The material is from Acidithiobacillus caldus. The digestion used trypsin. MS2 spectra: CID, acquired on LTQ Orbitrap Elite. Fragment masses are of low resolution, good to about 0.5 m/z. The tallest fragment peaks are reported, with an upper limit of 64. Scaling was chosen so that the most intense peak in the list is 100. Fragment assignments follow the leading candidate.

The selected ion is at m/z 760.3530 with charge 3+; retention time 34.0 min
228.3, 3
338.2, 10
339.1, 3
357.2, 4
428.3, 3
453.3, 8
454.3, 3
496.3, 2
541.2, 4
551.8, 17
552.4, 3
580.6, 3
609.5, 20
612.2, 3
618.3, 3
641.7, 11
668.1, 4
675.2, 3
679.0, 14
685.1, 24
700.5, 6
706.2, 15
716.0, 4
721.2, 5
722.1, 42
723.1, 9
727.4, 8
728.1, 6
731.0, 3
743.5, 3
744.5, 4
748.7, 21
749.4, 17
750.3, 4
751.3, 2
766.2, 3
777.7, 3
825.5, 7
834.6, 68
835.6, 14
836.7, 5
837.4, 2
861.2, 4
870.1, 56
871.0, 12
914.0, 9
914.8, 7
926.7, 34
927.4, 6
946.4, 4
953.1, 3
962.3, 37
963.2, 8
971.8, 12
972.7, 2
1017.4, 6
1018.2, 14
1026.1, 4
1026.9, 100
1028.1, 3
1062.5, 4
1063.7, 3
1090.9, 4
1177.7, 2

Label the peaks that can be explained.
228.3 b2
338.2 y2
357.2 b3
428.3 b4
453.3 y3
454.3 y3 M+1
541.2 b5
551.8 y9(2+)
609.5 y10(2+)
612.2 b6
641.7 y17(3+)
685.1 y18(3+)
722.1 y12(2+)
727.4 y19(3+)
749.4 b7
750.3 b7 M+1
834.6 y14(2+)
870.1 y15(2+)
914.0 b17(2+)
926.7 y16(2+)
946.4 y8
962.3 y17(2+)
971.8 b18(2+)
1026.9 y18(2+)
1062.5 b10
1063.7 b10 M+1
1177.7 b11

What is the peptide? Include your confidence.
VQEALAHSPEDRGYGSEDRY, very high

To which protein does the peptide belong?
Uncharacterized protein (BAE27_11745, A0A1E7YKJ9), residues 274 to 293.